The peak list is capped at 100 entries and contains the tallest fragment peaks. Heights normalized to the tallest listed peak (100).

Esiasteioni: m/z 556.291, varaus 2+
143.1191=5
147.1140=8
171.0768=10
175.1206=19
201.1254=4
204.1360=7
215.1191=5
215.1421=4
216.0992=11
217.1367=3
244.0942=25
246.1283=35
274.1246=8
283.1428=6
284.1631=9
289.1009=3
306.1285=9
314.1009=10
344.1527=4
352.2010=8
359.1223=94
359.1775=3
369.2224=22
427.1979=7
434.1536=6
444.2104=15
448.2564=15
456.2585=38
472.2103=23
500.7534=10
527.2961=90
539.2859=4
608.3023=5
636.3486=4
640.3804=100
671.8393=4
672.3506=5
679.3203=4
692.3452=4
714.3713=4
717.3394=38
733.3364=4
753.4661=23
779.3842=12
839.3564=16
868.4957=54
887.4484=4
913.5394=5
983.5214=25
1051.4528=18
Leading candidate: [Carbamidomethyl]-ADDILASPPR
Match confidence: 0.85
Formula: C47H78N14O17; Monoisotopic mass: 1110.5669 Da; Intensity explained: 64%; From protein: Collagen alpha-1(XVIII) chain (COL18A1, P39060); Residues: 1533-1542; Organism: Homo sapiens; Precursor neutral mass: 1110.567 Da; Order not shown by the fragments: none
Annotation:
- 175.1206: y1
- 216.0992: a2
- 244.0942: b2
- 352.2010: y3-NH3
- 359.1223: b3
- 369.2224: y3
- 444.2104: a4
- 456.2585: y4
- 472.2103: b4
- 527.2961: y5
- 640.3804: y6
- 753.4661: y7
- 868.4957: y8
- 983.5214: y9

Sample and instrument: The sample comes from Homo sapiens. Experimental condition: material: laser-microdissected glomeruli (FFPE kidney biopsy); clinical group: dense deposit disease. Protein digestion was performed with trypsin.